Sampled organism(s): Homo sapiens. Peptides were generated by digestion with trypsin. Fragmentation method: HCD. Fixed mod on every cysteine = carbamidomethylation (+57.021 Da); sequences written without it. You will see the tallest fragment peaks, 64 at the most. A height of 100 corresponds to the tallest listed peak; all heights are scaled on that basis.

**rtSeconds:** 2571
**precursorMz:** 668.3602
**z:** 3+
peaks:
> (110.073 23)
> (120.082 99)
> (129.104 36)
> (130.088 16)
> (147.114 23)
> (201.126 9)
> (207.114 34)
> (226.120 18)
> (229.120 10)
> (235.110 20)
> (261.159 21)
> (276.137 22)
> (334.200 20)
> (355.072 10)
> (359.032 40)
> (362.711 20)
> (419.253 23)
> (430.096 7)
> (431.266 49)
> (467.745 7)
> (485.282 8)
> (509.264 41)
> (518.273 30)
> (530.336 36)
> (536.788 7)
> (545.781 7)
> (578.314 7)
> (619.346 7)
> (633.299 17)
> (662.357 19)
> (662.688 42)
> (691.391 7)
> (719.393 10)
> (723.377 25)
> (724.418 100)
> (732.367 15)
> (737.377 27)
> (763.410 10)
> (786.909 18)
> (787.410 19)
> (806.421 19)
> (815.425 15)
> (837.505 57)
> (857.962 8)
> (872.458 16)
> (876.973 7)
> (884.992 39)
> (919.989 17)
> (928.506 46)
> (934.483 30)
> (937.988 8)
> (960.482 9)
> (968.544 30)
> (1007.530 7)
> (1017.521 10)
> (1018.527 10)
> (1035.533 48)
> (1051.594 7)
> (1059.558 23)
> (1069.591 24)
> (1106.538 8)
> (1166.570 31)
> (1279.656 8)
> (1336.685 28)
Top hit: FSNTRLSQTMLGHVGLNK [99%]
Elemental formula: C86H143N27O26S
Precursor error: +8.4 ppm
Bond coverage: 14 of 17
From protein: High affinity 3',5'-cyclic-AMP phosphodiesterase 7A (PDE7A, Q13946)
Position in protein: 431-448
Taxon: Homo sapiens
Observed mass: 2002.059 Da
Stretches of unproven order: N3-L6
Matched peaks:
  110.073 immonium H
  120.082 immonium F
  129.104 y1-H2O+
  130.088 y1-NH3+
  147.114 y1+
  201.126 LS internal
  207.114 a2+
  235.110 b2+
  261.159 y2+
  334.200 y6++
  362.711 y7++
  419.253 y8++
  431.266 y4+
  467.745 b8++
  509.264 b9-H2O++
  518.273 b9++
  530.336 y5+
  662.357 parent-H2O+++
  662.688 parent-NH3+++
  691.391 a6+
  719.393 b6+
  724.418 y7+
  737.377 b13++
  786.909 b14++
  787.410 b14++ 13C
  806.421 b7+
  815.425 b15++
  837.505 y8+
  884.992 y16++
  919.989 y17-NH3++
  928.506 y17++
  934.483 b8+
  968.544 y9+
  1017.521 b9-H2O+
  1018.527 b9-H2O+ 13C
  1035.533 b9+
  1051.594 y10-H2O+
  1069.591 y10+
  1166.570 b10+
  1279.656 b11+
  1336.685 b12+